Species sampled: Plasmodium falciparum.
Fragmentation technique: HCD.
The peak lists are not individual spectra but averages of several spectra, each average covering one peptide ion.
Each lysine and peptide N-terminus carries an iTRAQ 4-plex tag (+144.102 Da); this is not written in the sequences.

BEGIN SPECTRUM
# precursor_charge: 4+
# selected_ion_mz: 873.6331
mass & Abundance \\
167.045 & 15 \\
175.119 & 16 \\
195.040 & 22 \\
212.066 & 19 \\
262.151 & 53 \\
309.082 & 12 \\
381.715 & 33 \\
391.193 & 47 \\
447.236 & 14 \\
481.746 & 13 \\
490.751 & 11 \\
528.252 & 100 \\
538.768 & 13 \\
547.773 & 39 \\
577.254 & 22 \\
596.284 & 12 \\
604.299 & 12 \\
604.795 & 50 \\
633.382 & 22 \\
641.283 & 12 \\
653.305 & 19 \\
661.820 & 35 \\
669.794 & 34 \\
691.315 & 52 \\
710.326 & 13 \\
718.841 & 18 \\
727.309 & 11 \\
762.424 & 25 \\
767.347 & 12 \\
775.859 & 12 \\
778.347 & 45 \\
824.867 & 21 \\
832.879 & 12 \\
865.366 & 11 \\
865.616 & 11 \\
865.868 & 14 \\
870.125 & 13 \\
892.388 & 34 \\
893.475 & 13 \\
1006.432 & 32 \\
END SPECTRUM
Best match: SKEEMSNNNNNNNSSSNGGAFNNSYHESR
Probability: 0.99
Mods: only the fixed ones | Theoretical neutral mass: 3490.5032 Da | Share of listed intensity explained: 82% | Bond coverage: 21 of 28 | Order not shown by the fragments: S1-E3, N13-N17, G19-A20
Matched peaks: y(1)+ at 175.12, y(2)+ at 262.15, b(4)++ at 381.72, y(3)+ at 391.19, b(5)++ at 447.24, b(6)-H2O++ at 481.75, b(6)++ at 490.75, y(4)+ at 528.25, b(7)-H2O++ at 538.77, b(7)++ at 547.77, y(9)++ at 577.25, b(8)-NH3++ at 596.28, b(8)++ at 604.80, b(3)+ at 633.38, y(11)++ at 641.28, b(9)-NH3++ at 653.31, b(9)++ at 661.82, y(12)++ at 669.79, y(5)+ at 691.32, b(10)-NH3++ at 710.33, b(10)++ at 718.84, b(4)+ at 762.42, b(11)-NH3++ at 767.35, b(11)++ at 775.86, y(6)+ at 778.35, b(12)++ at 832.88, y(7)+ at 892.39, y(8)+ at 1006.43